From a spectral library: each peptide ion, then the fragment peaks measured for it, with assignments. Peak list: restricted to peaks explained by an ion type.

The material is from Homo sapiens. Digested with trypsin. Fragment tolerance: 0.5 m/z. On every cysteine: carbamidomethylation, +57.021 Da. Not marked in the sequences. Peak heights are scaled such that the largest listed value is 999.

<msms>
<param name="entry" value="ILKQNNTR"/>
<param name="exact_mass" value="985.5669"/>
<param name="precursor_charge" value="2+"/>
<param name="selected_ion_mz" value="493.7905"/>
<peaks>
<p mz="485.18" intensity="999" annotation="parent-H2O 2+"/>
<p mz="380.77" intensity="848" annotation="y6 2+"/>
<p mz="632.31" intensity="745" annotation="y5"/>
<p mz="437.43" intensity="549" annotation="y7 2+"/>
<p mz="760.45" intensity="548" annotation="y6"/>
<p mz="504.30" intensity="281" annotation="y4"/>
<p mz="633.34" intensity="214" annotation="y5 13C"/>
<p mz="812.45" intensity="167" annotation="b7"/>
<p mz="199.11" intensity="163" annotation="a2"/>
<p mz="761.39" intensity="141" annotation="y6 13C"/>
<p mz="483.29" intensity="114" annotation="b4"/>
<p mz="175.04" intensity="111" annotation="y1"/>
<p mz="813.41" intensity="95" annotation="b7 13C"/>
<p mz="227.25" intensity="74" annotation="b2"/>
<p mz="505.36" intensity="64" annotation="y4 13C"/>
<p mz="615.28" intensity="57" annotation="y5-NH3"/>
<p mz="355.20" intensity="45" annotation="b3"/>
<p mz="276.14" intensity="38" annotation="y2"/>
</peaks>
</msms>
Conf.: 99%

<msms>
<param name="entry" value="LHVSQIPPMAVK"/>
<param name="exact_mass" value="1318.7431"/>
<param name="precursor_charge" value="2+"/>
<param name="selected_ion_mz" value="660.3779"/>
<peaks>
<p mz="642.33" intensity="999" annotation="y6"/>
<p mz="643.32" intensity="448" annotation="y6 13C"/>
<p mz="678.35" intensity="394" annotation="b6"/>
<p mz="970.54" intensity="341" annotation="y9"/>
<p mz="1069.65" intensity="313" annotation="y10"/>
<p mz="1070.69" intensity="216" annotation="y10 13C"/>
<p mz="251.06" intensity="191" annotation="b2"/>
<p mz="565.29" intensity="138" annotation="b5"/>
<p mz="350.31" intensity="130" annotation="b3"/>
<p mz="603.78" intensity="112" annotation="y11 2+"/>
<p mz="755.43" intensity="109" annotation="y7"/>
<p mz="547.42" intensity="73" annotation="b5-H2O"/>
<p mz="756.44" intensity="62" annotation="y7 13C"/>
<p mz="883.50" intensity="51" annotation="y8"/>
<p mz="1074.56" intensity="40" annotation="b10"/>
</peaks>
</msms>
Conf.: 99%

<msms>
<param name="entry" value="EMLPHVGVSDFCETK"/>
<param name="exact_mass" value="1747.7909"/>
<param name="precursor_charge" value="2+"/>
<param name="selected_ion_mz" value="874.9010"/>
<peaks>
<p mz="688.62" intensity="999" annotation="y12 2+"/>
<p mz="1042.51" intensity="771" annotation="y9"/>
<p mz="1043.46" intensity="444" annotation="y9 13C"/>
<p mz="707.29" intensity="320" annotation="b6"/>
<p mz="684.43" intensity="272" annotation="y5"/>
<p mz="1141.57" intensity="258" annotation="y10"/>
<p mz="1375.71" intensity="173" annotation="y12"/>
<p mz="1047.59" intensity="162" annotation="b10-H2O"/>
<p mz="886.49" intensity="135" annotation="y7"/>
<p mz="590.31" intensity="126" annotation="b5-H2O"/>
<p mz="1376.72" intensity="121" annotation="y12 13C"/>
<p mz="985.49" intensity="119" annotation="y8"/>
<p mz="708.36" intensity="102" annotation="b6 13C"/>
<p mz="1212.80" intensity="95" annotation="b11"/>
<p mz="1142.65" intensity="91" annotation="y10 13C"/>
<p mz="986.57" intensity="84" annotation="y8 13C"/>
<p mz="639.76" intensity="74" annotation="y11 2+"/>
<p mz="1048.70" intensity="72" annotation="b10-H2O 13C"/>
<p mz="863.54" intensity="67" annotation="b8"/>
<p mz="537.48" intensity="61" annotation="y4"/>
</peaks>
</msms>
Conf.: 99%